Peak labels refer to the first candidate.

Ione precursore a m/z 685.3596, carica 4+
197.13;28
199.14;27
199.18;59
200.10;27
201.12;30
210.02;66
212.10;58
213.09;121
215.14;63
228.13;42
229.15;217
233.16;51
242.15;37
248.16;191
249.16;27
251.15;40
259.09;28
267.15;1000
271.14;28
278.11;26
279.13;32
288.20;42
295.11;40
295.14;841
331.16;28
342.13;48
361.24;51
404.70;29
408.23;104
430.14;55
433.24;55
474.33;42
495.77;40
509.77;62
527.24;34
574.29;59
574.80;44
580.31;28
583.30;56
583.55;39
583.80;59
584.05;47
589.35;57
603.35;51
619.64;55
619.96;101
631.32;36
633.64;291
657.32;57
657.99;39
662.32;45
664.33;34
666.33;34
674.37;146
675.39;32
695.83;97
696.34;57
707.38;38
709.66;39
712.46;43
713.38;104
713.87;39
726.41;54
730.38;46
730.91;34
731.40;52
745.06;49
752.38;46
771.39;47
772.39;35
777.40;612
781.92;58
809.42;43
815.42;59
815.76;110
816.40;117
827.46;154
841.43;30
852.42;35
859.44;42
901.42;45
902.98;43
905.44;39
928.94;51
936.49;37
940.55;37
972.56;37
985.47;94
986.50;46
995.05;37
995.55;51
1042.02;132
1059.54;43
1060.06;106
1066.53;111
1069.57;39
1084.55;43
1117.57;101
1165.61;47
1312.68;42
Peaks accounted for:
- 248.16: y2
- 361.24: y3
- 474.33: y4
- 589.35: y5
- 726.41: y6
- 827.46: y7
- 940.55: y8
- 1069.57: y9
- 1312.68: y11
- 713.38: y12++
- 781.92: y13++
- 902.98: y15++
- 1060.06: y18++
- 1117.57: y19++
- 583.55: y20++++
- 815.42: y21+++
- 295.14: b2
- 408.23: b3
- 657.32: b11++
- 713.87: b12++
- 229.15: y4-NH3++
- 1165.61: y10-H2O
- 583.80: y10-NH3++
- 1066.53: b18-H2O++
- 267.15: a2
- 197.13: internal LT-H2O
- 213.09: internal PD
- 215.14: internal LT
- 251.15: internal HL
- 342.13: internal PDE
- 527.24: internal PDEGK
- 815.76: y21+++ isotope
Putative IDs:
* FFLPDEGKLQ[+0.9840]HLENELTHDIITK: low, 45%
* FFLPDEGKLQHLENELTHDIITK selected as M+1: low, 45%
Protein's organism: Homo sapiens

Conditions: The sample originates from Homo sapiens. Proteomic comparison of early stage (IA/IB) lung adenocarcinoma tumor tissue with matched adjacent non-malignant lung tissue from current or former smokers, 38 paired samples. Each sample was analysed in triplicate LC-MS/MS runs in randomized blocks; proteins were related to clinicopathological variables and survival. Sample details: material: lung tissue; clinical group: lung adenocarcinoma tumor; method: nanoLC-MS/MS, Q Exactive Plus, data-dependent, label-free. Ions fragmented via HCD.